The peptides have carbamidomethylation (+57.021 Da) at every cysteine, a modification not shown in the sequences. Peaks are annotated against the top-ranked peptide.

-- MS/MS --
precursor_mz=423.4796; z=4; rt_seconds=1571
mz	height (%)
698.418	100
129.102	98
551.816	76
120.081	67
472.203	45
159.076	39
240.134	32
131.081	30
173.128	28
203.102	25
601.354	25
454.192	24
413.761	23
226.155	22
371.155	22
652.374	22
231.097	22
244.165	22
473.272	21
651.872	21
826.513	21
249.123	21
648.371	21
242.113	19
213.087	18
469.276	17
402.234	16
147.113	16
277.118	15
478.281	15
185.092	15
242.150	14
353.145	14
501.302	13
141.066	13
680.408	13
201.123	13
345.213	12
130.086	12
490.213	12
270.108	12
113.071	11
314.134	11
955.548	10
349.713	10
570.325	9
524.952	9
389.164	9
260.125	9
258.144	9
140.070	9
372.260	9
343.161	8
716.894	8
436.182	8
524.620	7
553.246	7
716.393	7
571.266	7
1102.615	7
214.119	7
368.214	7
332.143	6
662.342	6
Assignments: 147.113 -> y1+ +K | 345.213 -> y3+ +PT | 402.234 -> y4+ +G | 473.272 -> y5+ +A | 698.418 -> y7+ +PK | 349.713 -> y7++ | 826.513 -> y8+ +K | 413.761 -> y8++ | 955.548 -> y9+ +E | 478.281 -> y9++ | 1102.615 -> y10+ +F | 551.816 -> y10++ | 368.214 -> y10+++ | 601.354 -> y11++ +V | 651.872 -> y12++ +T | 716.393 -> y13++ +E | 159.076 -> b2+ +TG | 260.125 -> b3+ +T | 389.164 -> b4+ +E | 490.213 -> b5+ +T | 129.102 -> y1-H2O+ | 130.086 -> y1-NH3+ | 680.408 -> y7-H2O+ | 469.276 -> y9-H2O++ | 141.066 -> b2-H2O+ | 242.113 -> b3-H2O+ | 371.155 -> b4-H2O+ | 472.203 -> b5-H2O+ | 571.266 -> b6-H2O+ | 131.081 -> a2+ | 173.128 -> internal-TV-CO | 201.123 -> internal-TV | 203.102 -> internal-TE-CO | 213.087 -> internal-TE-H2O | 226.155 -> internal-KP | 231.097 -> internal-TE | 240.134 -> internal-EK-H2O | 249.123 -> internal-FE-CO | 258.144 -> internal-EK | 277.118 -> internal-FE | 314.134 -> internal-TET-H2O | 332.143 -> internal-TET | 120.081 -> imm(F) | 652.374 -> y12++ iso1 | 716.894 -> y13++ iso1
Shortlist:
* TGTETVFEKPKAGPTK (near certain)
Modifications: none
Monoisotopic mass: 1689.8938 Da
Intensity explained: 82%
Backbone bonds with an ion: 12 of 15
Protein match: Musculoskeletal embryonic nuclear protein 1 (MUSTN1, Q8IVN3)
Location: 63-78
Species: Homo sapiens
Precursor neutral mass: 1689.889 Da
Residues whose order the peaks leave open: T1-G2, P10-K11, P14-T15

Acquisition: The specimen is from Homo sapiens. Peptides were generated by digestion with trypsin. Fragmented by HCD.